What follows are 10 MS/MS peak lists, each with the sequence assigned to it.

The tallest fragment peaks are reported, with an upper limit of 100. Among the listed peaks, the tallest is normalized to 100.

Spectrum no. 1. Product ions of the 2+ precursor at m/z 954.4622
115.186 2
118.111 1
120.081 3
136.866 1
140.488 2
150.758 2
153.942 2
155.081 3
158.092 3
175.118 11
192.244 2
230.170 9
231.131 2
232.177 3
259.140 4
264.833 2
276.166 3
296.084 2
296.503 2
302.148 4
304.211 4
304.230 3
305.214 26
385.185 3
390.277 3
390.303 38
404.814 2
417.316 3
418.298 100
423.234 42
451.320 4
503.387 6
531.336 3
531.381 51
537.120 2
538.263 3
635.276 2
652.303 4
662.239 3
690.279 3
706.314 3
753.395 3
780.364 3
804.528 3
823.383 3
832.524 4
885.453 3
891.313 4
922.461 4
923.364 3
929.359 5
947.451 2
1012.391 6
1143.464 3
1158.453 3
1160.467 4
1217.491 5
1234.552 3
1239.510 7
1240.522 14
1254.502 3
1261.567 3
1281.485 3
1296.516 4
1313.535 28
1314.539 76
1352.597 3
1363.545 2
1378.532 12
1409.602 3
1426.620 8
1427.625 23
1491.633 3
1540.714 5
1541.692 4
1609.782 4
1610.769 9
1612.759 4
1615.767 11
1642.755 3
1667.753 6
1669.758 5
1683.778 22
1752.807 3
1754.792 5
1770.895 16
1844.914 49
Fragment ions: 120.081 is Imm-F | 158.092 is y1-NH3 | 175.118 is y1 | 259.140 is y2-NH3 | 276.166 is y2 | 302.148 is int. PGF | 305.214 is whole tag | 390.303 is a1 | 418.298 is b1 | 423.234 is y3 | 503.387 is a2 | 531.381 is b2 | 538.263 is y4 | 635.276 is y6-NH3 | 652.303 is y6 | 780.364 is y7 | 804.528 is a5 | 832.524 is b5 | 922.461 is p-CH4SO++ | 929.359 is y8 | 1012.391 is y9-CH4SO | 1313.535 is y12-CH4SO | 1426.620 is y13-CH4SO
Peptide: [+304.2071]-IIPGFM[+15.9949]C[+45.9877]QGGDFTR - probable

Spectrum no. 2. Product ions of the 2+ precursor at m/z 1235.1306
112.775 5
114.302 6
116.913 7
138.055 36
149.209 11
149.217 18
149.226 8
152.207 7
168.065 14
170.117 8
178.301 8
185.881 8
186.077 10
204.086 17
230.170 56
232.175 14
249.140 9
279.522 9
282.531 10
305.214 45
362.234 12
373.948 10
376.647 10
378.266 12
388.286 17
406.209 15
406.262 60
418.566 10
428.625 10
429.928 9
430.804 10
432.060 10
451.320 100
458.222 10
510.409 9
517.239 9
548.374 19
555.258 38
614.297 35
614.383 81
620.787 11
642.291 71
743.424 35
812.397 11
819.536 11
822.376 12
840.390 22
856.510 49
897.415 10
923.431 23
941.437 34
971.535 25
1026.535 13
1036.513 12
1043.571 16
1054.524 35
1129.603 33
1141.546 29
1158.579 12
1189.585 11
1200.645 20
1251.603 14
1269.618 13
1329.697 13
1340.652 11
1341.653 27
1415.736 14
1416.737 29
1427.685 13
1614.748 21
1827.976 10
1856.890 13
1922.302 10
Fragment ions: 305.214 is whole tag | 378.266 is a1 | 406.262 is b1 | 451.320 is y1 | 555.258 is b2 | 614.297 is a3 | 614.383 is y2 | 642.291 is b3 | 743.424 is y3 | 812.397 is a5 | 822.376 is b5-H2O | 840.390 is b5 | 856.510 is y4 | 923.431 is b6-H2O | 941.437 is b6 | 971.535 is y5 | 1026.535 is a7 | 1036.513 is b7-H2O | 1054.524 is b7 | 1129.603 is y7 | 1141.546 is b8 | 1200.645 is y8 | 1251.603 is b9-H2O | 1269.618 is b9 | 1340.652 is b10 | 1415.736 is y10 | 1427.685 is b11 | 1827.976 is y14
Peptide: [+304.2071]-TC[+45.9877]SPTTLSQASADLEYK[+304.2071] - probable

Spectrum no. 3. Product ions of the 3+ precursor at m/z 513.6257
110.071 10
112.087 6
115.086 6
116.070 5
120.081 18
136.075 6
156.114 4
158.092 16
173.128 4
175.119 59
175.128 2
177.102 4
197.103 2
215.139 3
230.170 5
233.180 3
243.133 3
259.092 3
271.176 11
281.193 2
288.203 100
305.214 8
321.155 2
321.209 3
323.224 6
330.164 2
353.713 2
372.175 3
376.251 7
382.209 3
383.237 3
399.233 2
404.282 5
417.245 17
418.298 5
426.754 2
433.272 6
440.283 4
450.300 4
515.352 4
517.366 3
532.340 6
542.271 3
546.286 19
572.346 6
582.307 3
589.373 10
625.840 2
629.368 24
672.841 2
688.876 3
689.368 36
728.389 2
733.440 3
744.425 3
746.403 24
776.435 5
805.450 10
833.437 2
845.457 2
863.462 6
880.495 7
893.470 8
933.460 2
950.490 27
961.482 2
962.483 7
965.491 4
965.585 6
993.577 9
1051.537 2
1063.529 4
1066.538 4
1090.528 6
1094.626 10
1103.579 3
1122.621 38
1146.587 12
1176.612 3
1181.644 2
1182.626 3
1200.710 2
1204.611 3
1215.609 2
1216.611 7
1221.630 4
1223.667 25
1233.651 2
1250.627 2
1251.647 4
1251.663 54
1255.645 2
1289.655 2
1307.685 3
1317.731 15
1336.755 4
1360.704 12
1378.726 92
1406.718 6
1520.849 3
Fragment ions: 112.087 is Imm-R-NH3 | 120.081 is Imm-F | 158.092 is y1-NH3 | 175.119 is y1 | 215.139 is int. LE-CO | 243.133 is int. LE | 259.092 is int. EE | 271.176 is y2-NH3 | 288.203 is y2 | 305.214 is whole tag | 330.164 is int. SLE | 372.175 is int. LEE | 376.251 is b1 | 399.233 is y3-H2O | 417.245 is y3 | 433.272 is b2 | 546.286 is y4 | 572.346 is b3-NH3 | 582.307 is y10++ | 589.373 is b3 | 629.368 is b4-NH3 | 728.389 is y6-H2O | 746.403 is y6 | 776.435 is b5-NH3 | 863.462 is b6-NH3 | 880.495 is b6 | 893.470 is y7 | 933.460 is y8-NH3 | 950.490 is y8 | 965.585 is a7 | 993.577 is b7 | 1094.626 is a8 | 1122.621 is b8 | 1146.587 is y10-NH3 | 1223.667 is a9 | 1233.651 is b9-H2O | 1251.663 is b9
Peptide: (tmtpro)-AGRGFSLEELR - confident

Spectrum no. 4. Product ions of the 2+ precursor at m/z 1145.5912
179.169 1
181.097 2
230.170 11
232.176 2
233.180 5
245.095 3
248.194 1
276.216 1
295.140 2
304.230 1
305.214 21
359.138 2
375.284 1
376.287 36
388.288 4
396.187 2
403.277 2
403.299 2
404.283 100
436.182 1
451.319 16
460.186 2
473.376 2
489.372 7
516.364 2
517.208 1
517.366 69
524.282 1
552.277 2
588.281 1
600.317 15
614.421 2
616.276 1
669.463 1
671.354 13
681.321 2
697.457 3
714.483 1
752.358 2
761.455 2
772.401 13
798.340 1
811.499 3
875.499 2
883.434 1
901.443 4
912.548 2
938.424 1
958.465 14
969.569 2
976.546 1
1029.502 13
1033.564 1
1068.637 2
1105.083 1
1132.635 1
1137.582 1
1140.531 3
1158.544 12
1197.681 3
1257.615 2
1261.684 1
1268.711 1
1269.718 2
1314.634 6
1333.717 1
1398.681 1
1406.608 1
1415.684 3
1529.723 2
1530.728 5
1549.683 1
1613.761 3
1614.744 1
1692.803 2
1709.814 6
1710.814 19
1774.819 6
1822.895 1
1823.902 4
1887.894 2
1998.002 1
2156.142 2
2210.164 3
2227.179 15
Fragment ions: 245.095 is int. PM[+15.9949] | 305.214 is whole tag | 359.138 is int. PM[+15.9949]N | 376.287 is a1 | 404.283 is b1 | 451.319 is y1 | 460.186 is int. PM[+15.9949]NT | 489.372 is a2 | 517.208 is int. PM[+15.9949]NTG | 517.366 is b2 | 600.317 is y2 | 614.421 is b3 | 616.276 is int. PM[+15.9949]NTGV | 671.354 is y3 | 697.457 is b4-CH4SO | 761.455 is b4 | 772.401 is y4 | 811.499 is b5-CH4SO | 875.499 is b5 | 883.434 is y5-H2O | 901.443 is y5 | 912.548 is b6-CH4SO | 958.465 is y6 | 969.569 is b7-CH4SO | 976.546 is b6 | 1029.502 is y7 | 1033.564 is b7 | 1068.637 is b8-CH4SO | 1132.635 is b8 | 1140.531 is y8-H2O | 1158.544 is y8 | 1197.681 is b9-CH4SO | 1257.615 is y9 | 1261.684 is b9 | 1268.711 is b10-CH4SO | 1314.634 is y10 | 1415.684 is y11 | 1529.723 is y12 | 1709.814 is y14-CH4SO | 1822.895 is y15-CH4SO
Peptide: [+304.2071]-VLPM[+15.9949]NTGVEAGETAC[+45.9877]K[+304.2071] - probable

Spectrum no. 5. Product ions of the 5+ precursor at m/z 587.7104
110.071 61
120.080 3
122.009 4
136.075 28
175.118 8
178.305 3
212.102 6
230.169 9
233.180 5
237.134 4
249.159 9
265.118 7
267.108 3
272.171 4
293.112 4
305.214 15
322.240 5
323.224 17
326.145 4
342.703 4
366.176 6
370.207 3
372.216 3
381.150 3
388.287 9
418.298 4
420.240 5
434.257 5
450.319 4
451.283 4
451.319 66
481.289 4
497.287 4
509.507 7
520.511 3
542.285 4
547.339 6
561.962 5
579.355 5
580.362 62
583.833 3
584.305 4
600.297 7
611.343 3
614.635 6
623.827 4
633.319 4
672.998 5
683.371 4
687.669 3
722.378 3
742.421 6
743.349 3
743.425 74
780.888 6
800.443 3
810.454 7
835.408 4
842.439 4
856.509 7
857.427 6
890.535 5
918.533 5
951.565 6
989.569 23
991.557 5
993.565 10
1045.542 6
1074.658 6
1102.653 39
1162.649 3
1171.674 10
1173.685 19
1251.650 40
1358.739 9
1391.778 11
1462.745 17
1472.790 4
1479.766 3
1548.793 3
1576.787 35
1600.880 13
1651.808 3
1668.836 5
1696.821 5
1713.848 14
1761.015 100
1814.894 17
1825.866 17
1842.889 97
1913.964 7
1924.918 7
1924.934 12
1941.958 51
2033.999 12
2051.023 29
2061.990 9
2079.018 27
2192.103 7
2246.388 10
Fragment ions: 110.071 is Imm-H | 136.075 is Imm-Y | 212.102 is int. PN | 237.134 is int. VH | 265.118 is int. YE-CO | 267.108 is int. HE | 293.112 is int. YE | 305.214 is whole tag | 326.145 is int. PNN | 366.176 is int. HEV | 372.216 is y3++ | 381.150 is int. NHE | 420.240 is b1 | 451.319 is y1 | 497.287 is y5++ | 561.962 is y11+++ | 580.362 is y2 | 584.305 is p-NH3^5 | 611.343 is y7++ | 672.998 is y14+++ | 743.425 is y3 | 842.439 is y11++ | 856.509 is y4 | 857.427 is b12++ | 890.535 is a5 | 918.533 is b5 | 989.569 is b6 | 993.565 is y5 | 1074.658 is a7 | 1102.653 is b7 | 1251.650 is b8 | 1358.739 is y8 | 1462.745 is b10 | 1472.790 is y9 | 1548.793 is a11 | 1576.787 is b11 | 1696.821 is b12-NH3 | 1713.848 is b12 | 1814.894 is a13 | 1825.866 is b13-NH3 | 1842.889 is b13 | 1913.964 is a14 | 1924.934 is b14-NH3 | 1941.958 is b14 | 2051.023 is a15 | 2061.990 is b15-NH3 | 2079.018 is b15 | 2192.103 is b16
Peptide: [+304.2071]-DRTQIAIC[+45.9877]PNNHEVHIYEK[+304.2071] - probable

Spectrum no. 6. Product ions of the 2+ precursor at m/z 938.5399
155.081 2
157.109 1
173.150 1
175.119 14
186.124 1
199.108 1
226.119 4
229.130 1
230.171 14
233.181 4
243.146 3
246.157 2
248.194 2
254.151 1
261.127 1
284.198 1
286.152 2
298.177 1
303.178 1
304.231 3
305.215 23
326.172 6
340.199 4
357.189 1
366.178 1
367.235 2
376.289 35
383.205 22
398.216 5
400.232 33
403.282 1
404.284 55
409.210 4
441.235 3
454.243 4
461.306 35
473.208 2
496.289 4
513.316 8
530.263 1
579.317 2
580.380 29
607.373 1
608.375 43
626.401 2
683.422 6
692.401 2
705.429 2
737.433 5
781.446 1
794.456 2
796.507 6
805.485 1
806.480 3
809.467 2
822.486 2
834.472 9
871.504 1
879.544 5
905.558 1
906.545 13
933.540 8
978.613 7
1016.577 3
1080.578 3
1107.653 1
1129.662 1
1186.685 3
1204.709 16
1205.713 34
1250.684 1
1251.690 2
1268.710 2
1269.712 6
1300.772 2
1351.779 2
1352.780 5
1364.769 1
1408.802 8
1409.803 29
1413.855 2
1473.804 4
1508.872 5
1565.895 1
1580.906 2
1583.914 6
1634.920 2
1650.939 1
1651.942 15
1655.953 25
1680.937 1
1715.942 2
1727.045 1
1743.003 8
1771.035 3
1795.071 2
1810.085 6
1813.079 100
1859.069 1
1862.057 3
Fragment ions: 155.081 is int. PG | 157.109 is y1-H2O | 175.119 is y1 | 226.119 is int. PGA | 229.130 is y2-NH3 | 246.157 is y2 | 261.127 is int. M(ox)L | 284.198 is int. LGI | 286.152 is y3-NH3 | 303.178 is y3 | 305.215 is whole tag | 326.172 is int. PEV | 376.289 is a1 | 383.205 is y4-NH3 | 400.232 is y4 | 404.284 is b1 | 461.306 is b2 | 473.208 is int. PEVM(ox) | 496.289 is y5-NH3 | 513.316 is y5 | 580.380 is a3 | 608.375 is b3 | 626.401 is y6 | 683.422 is y7 | 705.429 is b4 | 796.507 is y8 | 806.480 is a5 | 834.472 is b5 | 879.544 is y9-CH4SO | 906.545 is p-CH4SO++ | 933.540 is b6 | 978.613 is y10-CH4SO | 1016.577 is b7-CH4SO | 1080.578 is b7 | 1107.653 is y11-CH4SO | 1129.662 is b8-CH4SO | 1186.685 is b9-CH4SO | 1204.709 is y12-CH4SO | 1250.684 is b9 | 1251.690 is y12-NH3 | 1268.710 is y12 | 1351.779 is y13-CH4SO | 1408.802 is y14-CH4SO
Peptide: (tmtpro)-VGFPEVM(ox)LGILPGAR - confident

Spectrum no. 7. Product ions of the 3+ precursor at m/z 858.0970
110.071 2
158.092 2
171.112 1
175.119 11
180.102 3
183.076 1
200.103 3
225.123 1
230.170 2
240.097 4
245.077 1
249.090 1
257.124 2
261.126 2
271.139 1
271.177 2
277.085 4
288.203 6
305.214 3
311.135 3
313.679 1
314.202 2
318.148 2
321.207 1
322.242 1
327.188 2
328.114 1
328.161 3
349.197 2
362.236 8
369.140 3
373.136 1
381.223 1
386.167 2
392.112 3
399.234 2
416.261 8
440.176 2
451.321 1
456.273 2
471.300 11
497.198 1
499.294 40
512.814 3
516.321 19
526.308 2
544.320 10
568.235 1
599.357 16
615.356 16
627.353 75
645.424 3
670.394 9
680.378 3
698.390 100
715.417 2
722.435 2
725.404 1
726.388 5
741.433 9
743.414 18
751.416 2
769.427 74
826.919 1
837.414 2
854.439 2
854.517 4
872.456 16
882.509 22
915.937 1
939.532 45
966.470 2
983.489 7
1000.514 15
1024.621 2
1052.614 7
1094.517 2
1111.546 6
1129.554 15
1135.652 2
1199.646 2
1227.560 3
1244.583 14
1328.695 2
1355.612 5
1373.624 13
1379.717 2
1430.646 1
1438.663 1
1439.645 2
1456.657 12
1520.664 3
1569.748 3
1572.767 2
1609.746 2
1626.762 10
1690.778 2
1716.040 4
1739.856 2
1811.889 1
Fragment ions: 110.071 is Imm-H | 158.092 is y1-NH3 | 171.112 is int. LG | 175.119 is y1 | 200.103 is int. QA | 245.077 is int. ED | 249.090 is int. M(ox)E-CO | 257.124 is int. QQ | 261.126 is int. LM(ox) | 271.139 is int. QAA | 271.177 is y2-NH3 | 277.085 is int. M(ox)E | 288.203 is y2 | 305.214 is whole tag | 318.148 is int. GLM(ox) | 328.161 is int. QAQ | 362.236 is b1 | 373.136 is int. DEQ | 386.167 is int. QEQ | 392.112 is int. M(ox)ED | 399.234 is y3-NH3 | 416.261 is y3 | 471.300 is a2 | 499.294 is b2 | 526.308 is y4-H2O | 544.320 is y4 | 599.357 is a3 | 615.356 is y5 | 627.353 is b3 | 670.394 is a4 | 680.378 is b4-H2O | 698.390 is b4 | 726.388 is y6-NH3 | 741.433 is a5 | 743.414 is y6 | 751.416 is b5-H2O | 769.427 is b5 | 854.439 is y7-H2O | 854.517 is a6 | 872.456 is y7 | 882.509 is b6 | 939.532 is b7 | 983.489 is y8-NH3 | 1000.514 is y8 | 1024.621 is a8 | 1052.614 is b8 | 1111.546 is y9-H2O | 1129.554 is y9 | 1135.652 is b9-CH4SO | 1199.646 is b9 | 1227.560 is y10-NH3 | 1244.583 is y10 | 1328.695 is b10 | 1355.612 is y11-H2O | 1373.624 is y11 | 1379.717 is b11-CH4SO | 1456.657 is y12-CH4SO | 1520.664 is y12 | 1569.748 is y13-CH4SO | 1572.767 is b12 | 1626.762 is y14-CH4SO | 1690.778 is y14 | 1739.856 is y15-CH4SO
Peptide: (tmtpro)-GHQAALGLM(ox)EDEQEQAQQLR - confident

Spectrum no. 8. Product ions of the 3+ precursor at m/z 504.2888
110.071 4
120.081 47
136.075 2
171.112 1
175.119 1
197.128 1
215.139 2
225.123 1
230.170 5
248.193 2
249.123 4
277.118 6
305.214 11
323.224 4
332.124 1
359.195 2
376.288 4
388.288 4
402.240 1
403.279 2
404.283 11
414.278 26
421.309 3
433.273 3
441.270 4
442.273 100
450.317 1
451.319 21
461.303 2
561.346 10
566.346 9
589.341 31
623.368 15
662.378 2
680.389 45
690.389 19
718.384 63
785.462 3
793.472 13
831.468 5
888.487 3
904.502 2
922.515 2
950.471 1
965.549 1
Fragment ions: 110.071 is Imm-H | 120.081 is Imm-F | 171.112 is int. LG | 249.123 is int. FE-CO | 277.118 is int. FE | 305.214 is whole tag | 414.278 is a1 | 442.273 is b1 | 451.319 is y1 | 561.346 is a2 | 566.346 is y2 | 589.341 is b2 | 623.368 is y3 | 662.378 is y4-H2O | 680.389 is y4 | 690.389 is a3 | 718.384 is b3 | 793.472 is y5 | 831.468 is b4 | 888.487 is b5 | 904.502 is y6-H2O | 922.515 is y6
Peptide: (tmtpro)-HFELGGDK(tmtpro) - confident

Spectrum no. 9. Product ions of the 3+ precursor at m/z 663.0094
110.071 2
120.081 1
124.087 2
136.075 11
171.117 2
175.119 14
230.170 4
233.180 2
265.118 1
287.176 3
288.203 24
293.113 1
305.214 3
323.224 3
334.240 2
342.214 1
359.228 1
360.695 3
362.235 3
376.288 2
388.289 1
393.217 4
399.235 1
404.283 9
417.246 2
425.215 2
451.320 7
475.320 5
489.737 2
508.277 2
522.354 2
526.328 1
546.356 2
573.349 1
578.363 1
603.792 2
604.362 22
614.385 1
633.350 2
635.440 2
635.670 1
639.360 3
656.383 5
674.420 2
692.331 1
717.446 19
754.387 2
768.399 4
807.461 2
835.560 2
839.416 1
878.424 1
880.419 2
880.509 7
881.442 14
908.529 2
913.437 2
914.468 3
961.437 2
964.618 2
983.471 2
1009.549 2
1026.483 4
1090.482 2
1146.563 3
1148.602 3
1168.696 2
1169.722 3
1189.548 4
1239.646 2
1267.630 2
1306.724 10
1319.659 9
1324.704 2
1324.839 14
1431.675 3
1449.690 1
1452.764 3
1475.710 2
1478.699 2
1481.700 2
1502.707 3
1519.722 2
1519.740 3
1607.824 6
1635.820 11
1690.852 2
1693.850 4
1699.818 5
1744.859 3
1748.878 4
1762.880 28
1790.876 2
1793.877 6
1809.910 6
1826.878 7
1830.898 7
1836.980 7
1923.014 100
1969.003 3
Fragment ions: 136.075 is Imm-Y | 175.119 is y1 | 287.176 is y4++ | 288.203 is y2 | 305.214 is whole tag | 360.695 is y5++ | 376.288 is a1 | 393.217 is y6-CH4SO++ | 399.235 is y3-H2O | 404.283 is b1 | 417.246 is y3 | 425.215 is y6++ | 475.320 is b2 | 489.737 is y7++ | 573.349 is y4 | 604.362 is b3 | 656.383 is y5-CH4SO | 692.331 is y10++ | 717.446 is b4 | 880.509 is b5 | 914.468 is y7-CH4SO | 961.437 is y7-NH3 | 1009.549 is b6 | 1090.482 is y8-NH3 | 1239.646 is a8 | 1267.630 is b8 | 1319.659 is y10-CH4SO | 1519.740 is y12-CH4SO | 1635.820 is b11-CH4SO | 1699.818 is b11
Peptide: (tmtpro)-VAELYEEEM(ox)RELR - confident

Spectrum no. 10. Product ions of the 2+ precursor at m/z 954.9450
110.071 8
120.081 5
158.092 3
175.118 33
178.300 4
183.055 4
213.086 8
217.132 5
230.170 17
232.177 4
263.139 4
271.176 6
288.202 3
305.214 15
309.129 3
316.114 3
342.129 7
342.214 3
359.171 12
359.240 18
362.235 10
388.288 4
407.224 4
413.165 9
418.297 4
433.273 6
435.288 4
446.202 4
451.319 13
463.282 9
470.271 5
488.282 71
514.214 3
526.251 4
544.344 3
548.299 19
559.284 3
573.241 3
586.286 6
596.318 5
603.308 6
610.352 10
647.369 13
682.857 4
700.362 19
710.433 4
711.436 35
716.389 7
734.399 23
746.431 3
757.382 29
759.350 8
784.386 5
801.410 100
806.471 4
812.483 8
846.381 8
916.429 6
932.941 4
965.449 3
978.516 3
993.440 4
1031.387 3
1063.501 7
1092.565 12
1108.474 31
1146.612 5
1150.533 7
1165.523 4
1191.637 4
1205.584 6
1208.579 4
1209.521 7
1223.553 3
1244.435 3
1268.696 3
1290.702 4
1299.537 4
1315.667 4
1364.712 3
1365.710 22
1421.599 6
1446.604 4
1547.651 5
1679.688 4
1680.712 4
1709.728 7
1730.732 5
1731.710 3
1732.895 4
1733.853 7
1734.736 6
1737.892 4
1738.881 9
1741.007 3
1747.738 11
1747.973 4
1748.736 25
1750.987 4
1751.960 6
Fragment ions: 120.081 is Imm-F | 158.092 is y1-NH3 | 175.118 is y1 | 213.086 is int. PD | 271.176 is y2-NH3 | 288.202 is y2 | 305.214 is whole tag | 316.114 is int. DEA | 342.129 is int. PDE | 342.214 is y3-NH3 | 359.240 is y3 | 362.235 is b1 | 413.165 is int. PDEA | 435.288 is a2 | 463.282 is b2 | 470.271 is y4-H2O | 488.282 is y4 | 526.251 is int. PDEAI | 586.286 is y5-NH3 | 603.308 is y5 | 610.352 is b3 | 700.362 is y6 | 759.350 is b4 | 784.386 is y7-NH3 | 801.410 is y7 | 846.381 is b5 | 916.429 is y8 | 965.449 is a6 | 993.440 is b6 | 1063.501 is y9 | 1108.474 is b7 | 1150.533 is y10 | 1209.521 is b8 | 1299.537 is y11 | 1421.599 is b10 | 1446.604 is y12 | 1547.651 is y13
Peptide: [+304.2071]-GTFC[+45.9877]SFDTPDEAIR - probable

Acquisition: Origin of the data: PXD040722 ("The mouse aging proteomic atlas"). Species: Mus musculus. The peptides come from proteins digested with trypsin. The mass spectrometer used for acquisition was Orbitrap Fusion Lumos.